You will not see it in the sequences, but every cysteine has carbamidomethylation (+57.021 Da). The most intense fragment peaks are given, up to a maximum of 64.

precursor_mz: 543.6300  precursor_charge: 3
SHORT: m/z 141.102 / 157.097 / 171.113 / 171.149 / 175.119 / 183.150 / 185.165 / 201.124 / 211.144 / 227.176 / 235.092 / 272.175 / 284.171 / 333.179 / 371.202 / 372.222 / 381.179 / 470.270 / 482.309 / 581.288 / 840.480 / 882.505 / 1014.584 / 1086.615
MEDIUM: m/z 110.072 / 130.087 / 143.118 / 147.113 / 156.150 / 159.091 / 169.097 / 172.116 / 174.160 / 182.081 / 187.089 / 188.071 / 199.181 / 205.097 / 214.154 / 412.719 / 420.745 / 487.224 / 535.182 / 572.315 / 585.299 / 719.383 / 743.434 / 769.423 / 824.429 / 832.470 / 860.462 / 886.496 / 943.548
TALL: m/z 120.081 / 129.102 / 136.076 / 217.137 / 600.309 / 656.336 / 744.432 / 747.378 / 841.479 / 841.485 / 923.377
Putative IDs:
#1 RTDGGLFLLADVSHK | 99%
Modifications: none
Chemical formula: C72H117N21O22
Calculated mass: 1627.8682 Da
Mass error: -0.0 ppm
Explained intensity: 41%
Bond coverage: 10 of 14
Residues whose order the peaks leave open: R1-G5
Peak annotations: {"129.102": "y1-H2O", "120.081": "imm F", "747.378": "b7", "656.336": "y6", "600.309": "b6", "147.113": "y1", "860.462": "b8", "110.072": "imm H", "769.423": "y7", "130.087": "y1-NH3", "585.299": "y5", "719.383": "a7", "572.315": "a6", "832.470": "a8", "487.224": "b5", "371.202": "y3", "284.171": "y2", "470.270": "y4", "882.505": "y8"}

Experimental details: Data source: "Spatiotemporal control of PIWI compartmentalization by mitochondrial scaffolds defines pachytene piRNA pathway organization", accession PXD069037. Sample: Mus musculus. Testis lysates immunoprecipitated with anti-ASZ1 or rabbit IgG on Protein A agarose; SDS elution, SP3 trypsin digestion; C18 PepMap 35-min gradient; Q Exactive HF-X, top-10 HCD DDA. Sample details: material: testis; genotype: wild type; time: adult; extract: immunoprecipitate. The proteins underwent trypsin digestion. Peaks come from MaxQuant's processed lists, in which most multiply charged fragments are given as 1+.